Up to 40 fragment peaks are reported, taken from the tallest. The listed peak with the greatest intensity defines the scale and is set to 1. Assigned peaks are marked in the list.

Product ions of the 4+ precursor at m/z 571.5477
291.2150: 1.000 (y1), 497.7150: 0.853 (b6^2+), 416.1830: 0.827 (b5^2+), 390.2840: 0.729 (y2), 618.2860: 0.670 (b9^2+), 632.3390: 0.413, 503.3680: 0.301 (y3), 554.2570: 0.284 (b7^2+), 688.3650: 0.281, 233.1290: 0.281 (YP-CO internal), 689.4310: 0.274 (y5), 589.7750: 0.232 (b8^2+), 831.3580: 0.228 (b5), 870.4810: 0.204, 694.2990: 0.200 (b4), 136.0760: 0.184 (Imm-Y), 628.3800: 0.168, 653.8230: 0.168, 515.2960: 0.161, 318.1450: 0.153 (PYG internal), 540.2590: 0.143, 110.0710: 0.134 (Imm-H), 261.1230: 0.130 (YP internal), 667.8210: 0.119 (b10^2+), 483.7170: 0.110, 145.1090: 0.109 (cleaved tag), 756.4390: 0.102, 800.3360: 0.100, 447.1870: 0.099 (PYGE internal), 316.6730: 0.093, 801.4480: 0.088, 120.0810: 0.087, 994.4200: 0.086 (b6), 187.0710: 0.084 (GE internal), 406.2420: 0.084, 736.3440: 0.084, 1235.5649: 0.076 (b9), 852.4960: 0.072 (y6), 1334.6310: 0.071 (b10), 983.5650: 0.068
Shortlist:
1. (itraq4)-C(cam)YPEHYIAGVPYGELVK(itraq4) [0.99]
Chemical formula: C101[13C]6H159N23[15N]2O28S
Calculated mass: 2282.1649 Da
Bonds covered: 12 of 16
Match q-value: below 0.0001
Protein match: Inactive ribonuclease-like protein 9 (Rnase9, P60154)
Location: 93-109
Residues whose order the peaks leave open: C1-E4, G13-E14

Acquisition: Origin (species): Mus musculus. The sample: material: sperm; itraq mix: Cmtm4 knockout and wild type. Digestion enzyme: trypsin. The peptides were measured on Q Exactive.